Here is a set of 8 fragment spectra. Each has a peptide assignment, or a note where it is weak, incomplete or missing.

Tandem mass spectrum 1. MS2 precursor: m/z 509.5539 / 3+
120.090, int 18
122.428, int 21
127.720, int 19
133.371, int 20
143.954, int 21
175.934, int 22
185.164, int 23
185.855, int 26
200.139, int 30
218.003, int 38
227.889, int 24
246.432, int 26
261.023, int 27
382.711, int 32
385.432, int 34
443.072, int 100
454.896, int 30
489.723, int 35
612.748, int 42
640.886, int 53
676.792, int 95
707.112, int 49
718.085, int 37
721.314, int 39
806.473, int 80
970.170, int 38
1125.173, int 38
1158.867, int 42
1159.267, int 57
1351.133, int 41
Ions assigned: none made
Call: none found

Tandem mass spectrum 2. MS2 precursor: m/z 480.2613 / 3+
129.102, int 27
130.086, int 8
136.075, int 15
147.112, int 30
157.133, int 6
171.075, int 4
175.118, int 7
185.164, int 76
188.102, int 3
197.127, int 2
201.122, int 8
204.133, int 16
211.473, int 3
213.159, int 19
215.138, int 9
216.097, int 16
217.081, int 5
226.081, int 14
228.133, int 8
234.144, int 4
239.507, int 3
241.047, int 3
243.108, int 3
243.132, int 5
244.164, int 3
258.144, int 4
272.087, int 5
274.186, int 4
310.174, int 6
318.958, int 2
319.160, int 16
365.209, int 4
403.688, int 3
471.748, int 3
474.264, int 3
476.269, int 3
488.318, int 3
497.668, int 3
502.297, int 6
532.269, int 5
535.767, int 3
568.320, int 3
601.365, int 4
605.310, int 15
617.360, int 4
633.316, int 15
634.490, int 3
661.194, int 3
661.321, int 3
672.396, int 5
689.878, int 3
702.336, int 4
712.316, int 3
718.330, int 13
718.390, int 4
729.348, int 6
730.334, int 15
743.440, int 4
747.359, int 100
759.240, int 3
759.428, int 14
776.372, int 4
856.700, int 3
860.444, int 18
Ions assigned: none made
Call: unidentified

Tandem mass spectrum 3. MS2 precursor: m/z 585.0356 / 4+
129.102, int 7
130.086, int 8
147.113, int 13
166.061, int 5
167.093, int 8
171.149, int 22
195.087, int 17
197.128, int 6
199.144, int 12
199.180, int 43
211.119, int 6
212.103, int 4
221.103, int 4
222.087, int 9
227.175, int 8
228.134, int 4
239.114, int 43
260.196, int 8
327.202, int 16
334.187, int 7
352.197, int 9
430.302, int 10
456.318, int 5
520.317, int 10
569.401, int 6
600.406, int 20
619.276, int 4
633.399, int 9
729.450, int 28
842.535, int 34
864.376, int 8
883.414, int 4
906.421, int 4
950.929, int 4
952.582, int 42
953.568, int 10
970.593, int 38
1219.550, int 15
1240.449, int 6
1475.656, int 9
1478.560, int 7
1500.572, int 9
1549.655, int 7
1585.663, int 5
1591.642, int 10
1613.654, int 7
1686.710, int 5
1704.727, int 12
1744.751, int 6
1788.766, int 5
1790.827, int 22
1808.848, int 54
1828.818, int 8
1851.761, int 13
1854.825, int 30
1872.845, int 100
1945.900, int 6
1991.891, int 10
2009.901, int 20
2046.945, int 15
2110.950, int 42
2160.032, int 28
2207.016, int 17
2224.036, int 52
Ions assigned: none made
Call: no reliable match

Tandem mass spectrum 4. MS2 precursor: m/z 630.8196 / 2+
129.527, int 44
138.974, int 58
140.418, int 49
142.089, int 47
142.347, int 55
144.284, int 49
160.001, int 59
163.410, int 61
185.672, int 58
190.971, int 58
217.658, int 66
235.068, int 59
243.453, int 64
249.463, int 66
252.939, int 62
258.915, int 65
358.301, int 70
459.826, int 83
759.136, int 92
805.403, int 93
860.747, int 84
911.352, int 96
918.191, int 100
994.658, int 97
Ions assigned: none made
Call: no confident match

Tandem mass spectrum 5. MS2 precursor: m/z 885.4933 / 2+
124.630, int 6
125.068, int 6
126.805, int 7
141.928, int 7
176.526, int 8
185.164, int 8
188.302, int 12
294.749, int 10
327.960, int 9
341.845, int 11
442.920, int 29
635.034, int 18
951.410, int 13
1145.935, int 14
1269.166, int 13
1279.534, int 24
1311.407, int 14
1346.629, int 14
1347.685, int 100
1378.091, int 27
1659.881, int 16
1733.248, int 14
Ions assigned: y14 1347.685; a2 185.164
Call: VLPIPAGDLSFGSGAQLK
Reliability: 0.60

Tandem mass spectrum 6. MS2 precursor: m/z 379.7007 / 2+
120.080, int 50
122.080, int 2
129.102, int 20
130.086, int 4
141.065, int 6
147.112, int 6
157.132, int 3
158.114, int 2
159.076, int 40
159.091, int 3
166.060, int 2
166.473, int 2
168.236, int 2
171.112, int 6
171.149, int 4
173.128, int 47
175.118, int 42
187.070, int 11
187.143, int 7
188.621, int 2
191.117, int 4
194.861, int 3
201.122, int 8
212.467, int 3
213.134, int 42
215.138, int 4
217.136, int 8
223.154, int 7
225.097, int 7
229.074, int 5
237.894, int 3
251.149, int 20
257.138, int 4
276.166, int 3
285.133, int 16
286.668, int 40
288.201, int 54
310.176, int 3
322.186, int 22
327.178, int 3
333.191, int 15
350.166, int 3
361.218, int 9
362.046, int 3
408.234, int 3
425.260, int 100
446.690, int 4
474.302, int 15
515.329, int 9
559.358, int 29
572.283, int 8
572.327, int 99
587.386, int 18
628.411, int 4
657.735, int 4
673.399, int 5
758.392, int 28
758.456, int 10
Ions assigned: none made
Call: unassigned

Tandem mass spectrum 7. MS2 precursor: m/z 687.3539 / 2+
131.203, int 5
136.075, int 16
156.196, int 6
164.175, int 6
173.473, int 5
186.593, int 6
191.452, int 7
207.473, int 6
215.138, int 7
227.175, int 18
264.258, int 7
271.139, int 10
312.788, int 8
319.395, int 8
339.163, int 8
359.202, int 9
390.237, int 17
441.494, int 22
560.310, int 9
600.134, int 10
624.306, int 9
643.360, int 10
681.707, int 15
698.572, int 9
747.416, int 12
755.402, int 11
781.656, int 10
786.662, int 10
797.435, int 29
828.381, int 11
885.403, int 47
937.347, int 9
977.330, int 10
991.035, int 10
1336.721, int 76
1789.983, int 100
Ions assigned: y7 828.381; y8 885.403; b2 227.175; b3 390.237; imm Y 136.075
Call: LLYVGPPNETDR
Reliability: 0.75

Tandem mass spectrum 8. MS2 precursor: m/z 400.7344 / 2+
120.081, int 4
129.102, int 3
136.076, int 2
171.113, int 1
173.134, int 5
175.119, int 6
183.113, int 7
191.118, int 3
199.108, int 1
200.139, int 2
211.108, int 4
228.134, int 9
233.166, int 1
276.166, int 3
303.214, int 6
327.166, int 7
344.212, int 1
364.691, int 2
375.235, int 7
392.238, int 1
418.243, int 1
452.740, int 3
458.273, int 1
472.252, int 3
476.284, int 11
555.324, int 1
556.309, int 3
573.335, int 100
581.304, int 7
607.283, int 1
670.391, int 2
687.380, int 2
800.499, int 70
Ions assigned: y1 175.119; y3 375.235; y4 476.284; y5 573.335; y6 687.380; b2 228.134; y4-H2O 458.273; y5-H2O 555.324; y5-NH3 556.309; b2-NH3 211.108; a2 200.139; int PT-CO 171.113; int PT 199.108
Call: LNPTLSR
Reliability: 0.70
Runners-up: LNPTVTR - 0.15

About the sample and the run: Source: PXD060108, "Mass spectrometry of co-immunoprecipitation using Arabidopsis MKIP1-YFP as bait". Origin (species): Arabidopsis thaliana. The enzyme used for digestion was trypsin. Spectra from Q Exactive. The peak lists were processed by MaxQuant, which moves fragments of known charge to their 1+ m/z.